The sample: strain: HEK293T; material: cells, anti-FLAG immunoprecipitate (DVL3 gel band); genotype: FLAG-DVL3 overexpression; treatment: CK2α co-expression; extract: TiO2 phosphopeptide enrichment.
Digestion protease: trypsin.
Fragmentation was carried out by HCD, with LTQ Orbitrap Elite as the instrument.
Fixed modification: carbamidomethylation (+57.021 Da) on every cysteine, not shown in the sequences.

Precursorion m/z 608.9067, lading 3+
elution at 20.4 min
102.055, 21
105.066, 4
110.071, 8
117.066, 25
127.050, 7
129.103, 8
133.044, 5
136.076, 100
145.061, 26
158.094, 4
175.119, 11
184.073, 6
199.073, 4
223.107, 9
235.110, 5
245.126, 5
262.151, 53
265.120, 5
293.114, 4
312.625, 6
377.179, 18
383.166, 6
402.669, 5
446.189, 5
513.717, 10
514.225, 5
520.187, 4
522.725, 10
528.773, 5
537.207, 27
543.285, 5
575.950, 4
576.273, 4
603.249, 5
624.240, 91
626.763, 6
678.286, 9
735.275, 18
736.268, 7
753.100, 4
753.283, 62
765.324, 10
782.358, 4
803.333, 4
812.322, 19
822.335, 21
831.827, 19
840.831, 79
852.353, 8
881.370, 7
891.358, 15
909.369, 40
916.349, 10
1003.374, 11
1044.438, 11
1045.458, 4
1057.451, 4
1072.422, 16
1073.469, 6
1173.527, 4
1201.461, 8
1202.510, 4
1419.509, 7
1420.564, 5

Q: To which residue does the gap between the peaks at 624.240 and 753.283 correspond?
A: The gap amounts to 129.043; the matching residue is glutamate (E) at residue mass 129.043.

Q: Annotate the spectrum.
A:
y1 +R 175.12
y2 +S 262.15
y3 +D 377.18
y4 +C 537.21
y5 +S 624.24
y5++ 312.63
y6 +E 753.28
y7 +Y 916.35
y8 +S 1003.37
y13++ 812.32
y14++ +G 840.83
b2 +GS 145.06
b8 822.34
b9 +S 909.37
b10 +Y 1072.42
b11 +E 1201.46
y1-NH3 158.09
y2-NH3 245.13
y4-NH3 520.19
y6-H2O 735.28
y14-H2O++ 831.83
b2-H2O 127.05
b3-H2O 184.07
b8-H2O++ 402.67
b9-H2O 891.36
b9-H2O++ 446.19
a2 117.07
a9 881.37
a10 1044.44
YE-CO internal 265.12
YE internal 293.11
imm E 102.06
imm C(cam) 133.04
imm Y 136.08

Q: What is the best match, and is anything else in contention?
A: GSGGERYDSYESCDSR (confident)

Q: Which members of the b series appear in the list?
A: b2, b8, b9, b10 and b11.

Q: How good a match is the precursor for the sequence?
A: A theoretical m/z of 608.9078 puts the error at -1.9 ppm.